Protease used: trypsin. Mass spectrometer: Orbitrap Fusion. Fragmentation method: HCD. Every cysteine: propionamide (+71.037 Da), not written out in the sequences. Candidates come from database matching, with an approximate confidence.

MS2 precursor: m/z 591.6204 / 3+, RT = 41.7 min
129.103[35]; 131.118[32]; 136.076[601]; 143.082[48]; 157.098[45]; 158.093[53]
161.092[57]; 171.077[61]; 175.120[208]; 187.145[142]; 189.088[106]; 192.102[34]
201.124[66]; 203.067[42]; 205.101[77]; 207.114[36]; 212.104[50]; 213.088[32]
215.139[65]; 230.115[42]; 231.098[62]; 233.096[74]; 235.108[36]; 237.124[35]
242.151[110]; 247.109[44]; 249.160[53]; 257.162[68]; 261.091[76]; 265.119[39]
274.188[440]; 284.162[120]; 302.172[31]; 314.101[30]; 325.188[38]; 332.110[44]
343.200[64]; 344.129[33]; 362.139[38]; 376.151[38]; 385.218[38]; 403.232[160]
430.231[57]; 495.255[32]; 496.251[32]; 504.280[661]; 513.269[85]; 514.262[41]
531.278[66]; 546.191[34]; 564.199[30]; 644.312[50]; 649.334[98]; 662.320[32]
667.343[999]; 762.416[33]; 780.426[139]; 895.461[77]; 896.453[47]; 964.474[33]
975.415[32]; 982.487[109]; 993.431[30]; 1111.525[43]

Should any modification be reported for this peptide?
No.

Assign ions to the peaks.
m/z 175.120: y1
m/z 274.188: y2
m/z 403.232: y3
m/z 504.280: y4
m/z 667.343: y5
m/z 780.426: y6
m/z 895.461: y7
m/z 982.487: y8
m/z 1111.525: y9
m/z 189.088: b2
m/z 302.172: b3
m/z 430.231: b4
m/z 531.278: b5
m/z 662.320: b6
m/z 993.431: b9
m/z 158.093: y1-NH3
m/z 257.162: y2-NH3
m/z 385.218: y3-H2O
m/z 649.334: y5-H2O
m/z 762.416: y6-H2O
m/z 964.474: y8-H2O
m/z 171.077: b2-H2O
m/z 284.162: b3-H2O
m/z 513.269: b5-H2O
m/z 644.312: b6-H2O
m/z 975.415: b9-H2O
m/z 161.092: a2
m/z 187.145: TL-CO internal
m/z 203.067: SD internal
m/z 205.101: TM-CO internal
m/z 212.104: QT-H2O internal
m/z 213.088: TE-H2O internal
m/z 215.139: TL internal
m/z 230.115: QT internal
m/z 231.098: TE internal
m/z 233.096: TM internal
m/z 237.124: YT-CO internal
m/z 242.151: LQ internal
m/z 247.109: YT-H2O internal
m/z 261.091: ME internal
m/z 265.119: YT internal
m/z 314.101: ESD-H2O internal
m/z 325.188: TLQ-H2O internal
m/z 332.110: ESD internal
m/z 343.200: TLQ internal
m/z 344.129: TME-H2O internal
m/z 362.139: TME internal
m/z 136.076: Y immonium

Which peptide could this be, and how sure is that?
STLQTMESDIYTEVR [very strong]

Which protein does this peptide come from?
Cytoskeleton-associated protein 4 (CKAP4, Q07065), residues 312 to 326.

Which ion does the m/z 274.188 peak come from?
Peak at m/z 274.188, assigned y2: the last 2 residues (VR), charge 1+.